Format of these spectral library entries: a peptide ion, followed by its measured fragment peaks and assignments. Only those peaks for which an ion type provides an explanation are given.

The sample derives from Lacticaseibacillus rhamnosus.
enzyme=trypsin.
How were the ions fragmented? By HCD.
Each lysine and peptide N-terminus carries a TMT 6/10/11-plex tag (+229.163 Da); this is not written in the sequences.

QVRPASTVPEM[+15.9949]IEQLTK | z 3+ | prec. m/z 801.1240
230.170 / 68 = tag ion
376.275 / 56 = y(1)
477.324 / 100 = y(2)
485.288 / 26 = b(7)++
534.821 / 32 = b(8)++
590.407 / 41 = y(3)
647.867 / 65 = b(10)++
718.470 / 66 = y(4)
721.390 / 27 = b(11)++
721.891 / 44 = b(11)++ isotope
779.788 / 98 = parent-CH4SO+++
847.511 / 45 = y(5)
960.600 / 27 = y(6)
1040.639 / 32 = a(8)
1068.631 / 55 = b(8)
Certainty: secure

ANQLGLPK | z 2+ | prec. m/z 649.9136
230.170 / 100 = tag ion
273.213 / 13 = a(1)
301.208 / 18 = b(1)
376.275 / 24 = y(1)
415.251 / 15 = b(2)
473.328 / 100 = y(2)
515.312 / 11 = a(3)
543.309 / 26 = b(3)
641.403 / 44 = parent-NH3++
643.435 / 31 = y(4)
656.393 / 27 = b(4)
713.414 / 27 = b(5)
756.521 / 16 = y(5)
798.505 / 15 = a(6)
826.499 / 50 = b(6)
998.619 / 11 = y(7)
Certainty: secure

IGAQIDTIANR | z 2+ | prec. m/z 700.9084
112.087 / 11 = Imm-R-NH3
175.119 / 28 = y(1)
230.170 / 100 = tag ion
315.259 / 25 = a(1)
343.255 / 29 = b(1)
471.310 / 16 = b(3)
574.330 / 68 = y(5)
599.372 / 23 = b(4)
692.396 / 19 = parent-NH3++
692.898 / 26 = parent-NH3++ isotope
827.482 / 39 = b(6)
928.538 / 28 = b(7)
1058.559 / 32 = y(10)
Certainty: secure

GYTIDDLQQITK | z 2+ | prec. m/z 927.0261
230.170 / 84 = tag ion
287.192 / 26 = b(1)
376.276 / 61 = y(1)
422.261 / 16 = a(2)
450.256 / 28 = b(2)
477.323 / 73 = y(2)
523.309 / 7 = a(3)
551.303 / 35 = b(3)
590.408 / 37 = y(3)
636.394 / 9 = a(4)
664.387 / 23 = b(4)
701.441 / 7 = y(4)-NH3
718.466 / 29 = y(4)
779.414 / 63 = b(5)
846.524 / 23 = y(5)
894.441 / 100 = b(6)
918.020 / 42 = parent-H2O++
918.516 / 59 = parent-NH3++
959.609 / 53 = y(6)
1007.526 / 30 = b(7)
1074.635 / 42 = y(7)
1135.584 / 34 = b(8)
1189.663 / 27 = y(8)
1235.646 / 6 = a(9)
1263.643 / 41 = b(9)
1302.741 / 12 = y(9)
1376.722 / 23 = b(10)
1403.794 / 19 = y(10)
1477.773 / 14 = b(11)
Certainty: secure

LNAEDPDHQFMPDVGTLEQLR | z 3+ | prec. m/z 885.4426
110.071 / 51 = Imm-H
175.119 / 9 = y(1)
213.087 / 10 = DP internal
230.171 / 9 = tag ion
266.125 / 6 = HQ internal
276.134 / 5 = QF internal
343.255 / 8 = b(1)
350.147 / 15 = PDH internal
416.260 / 7 = y(3)
457.297 / 6 = b(2)
478.205 / 11 = PDHQ internal
561.275 / 30 = b(8)++
625.306 / 76 = b(9)++
657.379 / 12 = b(4)
690.328 / 7 = b(10)-NH3++
698.839 / 43 = b(10)++
756.315 / 6 = PDHQFM internal
764.361 / 8 = b(11)++
772.404 / 100 = b(5)
816.459 / 14 = y(7)
915.526 / 25 = y(8)
984.484 / 44 = b(7)
1030.563 / 5 = y(9)
1121.548 / 8 = b(8)
1127.606 / 96 = y(10)
1258.645 / 29 = y(11)
1405.716 / 33 = y(12)
1533.771 / 9 = y(13)
Certainty: secure